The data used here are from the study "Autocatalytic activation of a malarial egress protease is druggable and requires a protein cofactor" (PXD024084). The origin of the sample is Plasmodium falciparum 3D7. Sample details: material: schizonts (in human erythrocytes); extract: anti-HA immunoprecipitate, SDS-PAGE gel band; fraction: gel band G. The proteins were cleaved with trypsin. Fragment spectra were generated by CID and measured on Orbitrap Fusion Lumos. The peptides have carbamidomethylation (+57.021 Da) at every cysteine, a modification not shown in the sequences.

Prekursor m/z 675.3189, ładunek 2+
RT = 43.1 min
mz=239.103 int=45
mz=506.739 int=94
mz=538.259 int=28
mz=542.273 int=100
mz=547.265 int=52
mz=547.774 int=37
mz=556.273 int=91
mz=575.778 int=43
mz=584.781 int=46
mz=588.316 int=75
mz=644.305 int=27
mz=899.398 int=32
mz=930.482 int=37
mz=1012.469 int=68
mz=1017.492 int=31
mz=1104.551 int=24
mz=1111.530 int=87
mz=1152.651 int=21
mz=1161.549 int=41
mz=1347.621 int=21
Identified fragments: [(239.103, "y2 +GY"), (588.316, "y5 +HIV"), (930.482, "y8 +NEV"), (1017.492, "y9 +S"), (1104.551, "y10 +S"), (1161.549, "y11 +G"), (899.398, "b9"), (1012.469, "b10 +I"), (506.739, "b10^2"), (1111.530, "b11 +V"), (556.273, "b11^2"), (584.781, "b12^2 +G"), (547.265, "b11-H2O^2"), (575.778, "b12-H2O^2")]
Shortlist:
#1 TSGSSNEVHIVGY | 0.99
PTMs: none | Elemental formula: C57H88N16O22 | Theoretical neutral mass: 1348.6259 Da | Matched intensity: 77% | Cleavages seen: 9 of 12 | Protein match: Nucleoplasmin-like domain-containing protein (PF3D7_0813300, C0H4U4) | Residues: 80-92 | Specificity: one end was not made by the enzyme